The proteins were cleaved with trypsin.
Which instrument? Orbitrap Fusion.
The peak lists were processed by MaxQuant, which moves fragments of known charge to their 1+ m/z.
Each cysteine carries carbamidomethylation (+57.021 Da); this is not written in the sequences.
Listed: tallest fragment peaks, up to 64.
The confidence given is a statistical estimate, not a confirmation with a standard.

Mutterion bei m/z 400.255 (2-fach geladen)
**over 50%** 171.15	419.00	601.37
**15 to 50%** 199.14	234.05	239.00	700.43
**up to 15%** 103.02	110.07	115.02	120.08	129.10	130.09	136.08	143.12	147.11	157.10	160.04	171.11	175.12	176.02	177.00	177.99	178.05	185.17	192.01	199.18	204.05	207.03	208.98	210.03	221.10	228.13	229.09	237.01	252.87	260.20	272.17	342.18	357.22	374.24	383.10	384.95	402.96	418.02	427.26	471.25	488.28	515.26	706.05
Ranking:
* VVLNNLK (99%)
Formula: C36H66N10O10
Calculated monoisotopic mass: 798.4963 Da
Share of listed intensity explained: 40%
Backbone bonds with an ion: 6 of 6
Interpreted peaks:
mz,ion
129.10,y(1)-H2O
130.09,y(1)-NH3
147.11,y(1)
171.15,a(2)
199.14,b(2)
260.20,y(2)
342.18,int(LNN)
357.22,y(3)-NH3
374.24,y(3)
471.25,y(4)-NH3
488.28,y(4)
601.37,y(5)
700.43,y(6)